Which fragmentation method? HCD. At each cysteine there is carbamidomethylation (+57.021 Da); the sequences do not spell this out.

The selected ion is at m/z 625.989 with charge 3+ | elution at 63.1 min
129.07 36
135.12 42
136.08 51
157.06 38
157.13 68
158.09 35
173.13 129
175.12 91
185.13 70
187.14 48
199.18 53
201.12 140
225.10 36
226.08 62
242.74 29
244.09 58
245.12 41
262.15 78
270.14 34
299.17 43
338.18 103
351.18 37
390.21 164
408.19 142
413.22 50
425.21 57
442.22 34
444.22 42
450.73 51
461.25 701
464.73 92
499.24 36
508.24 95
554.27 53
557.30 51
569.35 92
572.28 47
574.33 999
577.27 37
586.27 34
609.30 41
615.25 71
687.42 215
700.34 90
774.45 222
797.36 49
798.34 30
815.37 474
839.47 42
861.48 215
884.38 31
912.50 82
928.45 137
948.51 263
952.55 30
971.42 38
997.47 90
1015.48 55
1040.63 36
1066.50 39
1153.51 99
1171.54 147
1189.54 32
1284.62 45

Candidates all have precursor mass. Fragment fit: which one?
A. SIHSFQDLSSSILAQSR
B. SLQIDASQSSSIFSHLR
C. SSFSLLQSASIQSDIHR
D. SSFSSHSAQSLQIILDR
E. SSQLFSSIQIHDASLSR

A
Matched fragment ions of the b and y series: 21 for A, 3 for B, 1 for C, 1 for D and 2 for E.

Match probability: 99%
Peak assignments: 157.13 -> int. LA-CO, 158.09 -> y1-NH3, 173.13 -> a2, 175.12 -> y1, 185.13 -> int. LA, 201.12 -> b2, 225.10 -> int. HS, 244.09 -> int. QD, 245.12 -> y2-NH3, 262.15 -> y2, 338.18 -> b3, 390.21 -> y3, 408.19 -> b7^2+, 425.21 -> b4, 444.22 -> y4-NH3, 461.25 -> y4, 464.73 -> b8^2+, 499.24 -> b9-H2O^2+, 508.24 -> b9^2+, 554.27 -> b5-H2O, 557.30 -> y5-NH3, 572.28 -> b5, 574.33 -> y5, 586.27 -> b11-H2O^2+, 687.42 -> y6, 700.34 -> b6, 774.45 -> y7, 797.36 -> b7-H2O, 798.34 -> b7-NH3, 815.37 -> b7, 861.48 -> y8, 928.45 -> b8, 948.51 -> y9, 997.47 -> b9-H2O, 1015.48 -> b9, 1171.54 -> b11-H2O, 1189.54 -> b11, 1284.62 -> b12-H2O